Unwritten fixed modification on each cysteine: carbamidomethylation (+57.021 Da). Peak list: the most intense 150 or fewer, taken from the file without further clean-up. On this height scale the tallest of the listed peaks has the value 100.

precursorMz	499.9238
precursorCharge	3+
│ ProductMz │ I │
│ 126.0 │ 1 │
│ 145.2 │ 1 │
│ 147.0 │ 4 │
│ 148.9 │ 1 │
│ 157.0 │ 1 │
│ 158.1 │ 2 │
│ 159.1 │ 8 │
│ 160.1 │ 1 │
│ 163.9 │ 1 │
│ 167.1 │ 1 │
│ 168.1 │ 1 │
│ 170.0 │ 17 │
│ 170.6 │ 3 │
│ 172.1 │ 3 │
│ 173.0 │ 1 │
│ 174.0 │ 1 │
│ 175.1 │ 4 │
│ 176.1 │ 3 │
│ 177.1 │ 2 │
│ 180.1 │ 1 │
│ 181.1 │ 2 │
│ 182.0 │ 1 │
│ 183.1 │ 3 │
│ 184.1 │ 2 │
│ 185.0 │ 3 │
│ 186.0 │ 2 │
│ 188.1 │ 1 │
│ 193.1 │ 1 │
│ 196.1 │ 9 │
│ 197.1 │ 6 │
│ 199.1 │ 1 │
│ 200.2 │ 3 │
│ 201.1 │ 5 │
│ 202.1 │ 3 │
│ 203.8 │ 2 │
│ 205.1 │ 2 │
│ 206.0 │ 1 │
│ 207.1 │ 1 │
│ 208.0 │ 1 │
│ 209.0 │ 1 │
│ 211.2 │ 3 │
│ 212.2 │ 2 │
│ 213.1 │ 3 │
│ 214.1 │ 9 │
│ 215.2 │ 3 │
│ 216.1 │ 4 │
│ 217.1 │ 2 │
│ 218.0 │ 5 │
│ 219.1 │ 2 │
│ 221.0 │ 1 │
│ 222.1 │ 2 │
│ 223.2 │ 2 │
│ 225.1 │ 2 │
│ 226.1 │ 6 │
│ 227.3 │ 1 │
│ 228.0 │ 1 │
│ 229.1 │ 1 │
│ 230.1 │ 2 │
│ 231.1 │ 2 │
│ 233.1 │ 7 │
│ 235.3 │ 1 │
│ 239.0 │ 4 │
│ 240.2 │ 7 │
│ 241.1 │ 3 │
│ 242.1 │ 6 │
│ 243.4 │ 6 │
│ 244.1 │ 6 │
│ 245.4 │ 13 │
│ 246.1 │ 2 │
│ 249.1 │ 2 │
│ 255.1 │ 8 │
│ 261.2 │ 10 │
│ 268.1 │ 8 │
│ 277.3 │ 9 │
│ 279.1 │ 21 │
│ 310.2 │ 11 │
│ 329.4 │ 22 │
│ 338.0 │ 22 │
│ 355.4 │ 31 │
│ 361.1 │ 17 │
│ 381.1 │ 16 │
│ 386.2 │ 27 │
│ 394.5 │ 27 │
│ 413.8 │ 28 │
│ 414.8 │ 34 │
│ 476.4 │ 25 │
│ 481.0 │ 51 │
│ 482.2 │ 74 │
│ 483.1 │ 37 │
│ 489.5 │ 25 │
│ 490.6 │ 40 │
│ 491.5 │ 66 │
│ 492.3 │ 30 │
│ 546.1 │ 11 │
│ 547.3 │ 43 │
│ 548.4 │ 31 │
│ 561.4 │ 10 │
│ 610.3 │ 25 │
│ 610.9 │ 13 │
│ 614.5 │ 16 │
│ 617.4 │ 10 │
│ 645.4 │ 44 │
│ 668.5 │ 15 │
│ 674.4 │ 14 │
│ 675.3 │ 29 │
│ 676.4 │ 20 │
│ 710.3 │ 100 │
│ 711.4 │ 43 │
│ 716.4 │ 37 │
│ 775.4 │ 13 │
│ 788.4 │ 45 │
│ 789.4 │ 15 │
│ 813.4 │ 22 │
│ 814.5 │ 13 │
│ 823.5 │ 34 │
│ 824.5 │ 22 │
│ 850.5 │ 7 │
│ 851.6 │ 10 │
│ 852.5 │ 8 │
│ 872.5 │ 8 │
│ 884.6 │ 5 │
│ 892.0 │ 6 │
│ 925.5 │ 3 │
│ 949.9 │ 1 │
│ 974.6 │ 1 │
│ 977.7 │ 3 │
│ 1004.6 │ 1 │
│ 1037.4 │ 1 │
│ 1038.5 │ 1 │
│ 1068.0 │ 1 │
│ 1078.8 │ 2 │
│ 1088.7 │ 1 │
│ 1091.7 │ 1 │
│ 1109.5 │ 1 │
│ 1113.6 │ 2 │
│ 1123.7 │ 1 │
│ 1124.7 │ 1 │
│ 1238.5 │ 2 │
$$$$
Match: YDKNPGLYSELAK
Confidence: 0.99
Elemental formula: C68H104N16O22 | Mass error: -1.0 ppm | Bonds covered: 7 of 12 | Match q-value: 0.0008 | Observed mass: 1496.750 Da | Order not fixed by the main ion series: Y1-D2, P5-G6, S9-A12
Peak assignments: y1 147.0 | y2-18 200.2 | y2-17 201.1 | b4^2+ 261.2 | b2 279.1 | b6^2+ 338.0 | y6^2+ 355.4 | b7-17^2+ or b7-18^2+ 386.2 | b8^2+ 476.4 | y9^2+ 489.5 | y10^2+ 546.1 | y5 547.3 | y11^2+ 610.3 | b6 675.3 | y6 710.3 | y6 isotope 711.4 | b7 788.4 | b7 isotope 789.4 | y7 823.5 | y7 isotope 824.5

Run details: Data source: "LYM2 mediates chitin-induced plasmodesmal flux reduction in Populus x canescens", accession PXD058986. Derived from Populus tremula x Populus alba. The protease here was trypsin. Which instrument? LTQ Orbitrap Velos. The fragment scans are low resolution (about ±0.5 m/z).